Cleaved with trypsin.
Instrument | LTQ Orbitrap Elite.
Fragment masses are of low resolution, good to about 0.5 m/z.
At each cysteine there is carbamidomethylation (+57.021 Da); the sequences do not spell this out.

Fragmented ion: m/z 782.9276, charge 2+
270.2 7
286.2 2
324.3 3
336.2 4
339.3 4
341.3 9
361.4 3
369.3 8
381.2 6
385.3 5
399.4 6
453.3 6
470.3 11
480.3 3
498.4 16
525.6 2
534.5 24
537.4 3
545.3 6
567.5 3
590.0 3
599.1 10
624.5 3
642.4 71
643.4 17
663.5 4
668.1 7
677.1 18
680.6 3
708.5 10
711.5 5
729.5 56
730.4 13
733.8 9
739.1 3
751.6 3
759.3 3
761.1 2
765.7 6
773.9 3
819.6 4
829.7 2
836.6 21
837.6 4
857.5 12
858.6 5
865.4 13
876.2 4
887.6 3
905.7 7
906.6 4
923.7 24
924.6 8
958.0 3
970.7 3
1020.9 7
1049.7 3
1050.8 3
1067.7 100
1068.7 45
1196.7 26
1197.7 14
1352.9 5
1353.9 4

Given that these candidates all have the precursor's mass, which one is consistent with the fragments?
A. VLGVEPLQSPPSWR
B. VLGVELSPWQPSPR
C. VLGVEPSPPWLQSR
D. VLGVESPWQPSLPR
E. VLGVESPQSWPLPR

Answer A: VLGVEPLQSPPSWR. Ion types: b and y; matched: 20 for A, 10 for B, 12 for C, 11 for D and 12 for E.

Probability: 0.99
Ion assignments:
270.2  b3+
341.3  a4+
361.4  y2+
369.3  b4+
470.3  a5+
480.3  b5-H2O+
498.4  b5+
534.5  y9++
545.3  y4+
567.5  a6+
599.1  y10++
624.5  y5-H2O+
642.4  y5+
643.4  y5+ iso1
677.1  y12++
680.6  a7+
708.5  b7+
711.5  y6-H2O+
729.5  y6+
730.4  y6+ iso1
733.8  y13++
819.6  b8-NH3+
836.6  b8+
837.6  b8+ iso1
857.5  y7+
858.6  y7+ iso1
905.7  b9-H2O+
923.7  b9+
924.6  b9+ iso1
970.7  y8+
1049.7  y9-H2O+
1050.8  y9-H2O+ iso1
1067.7  y9+
1068.7  y9+ iso1
1196.7  y10+
1197.7  y10+ iso1
1352.9  y12+
1353.9  y12+ iso1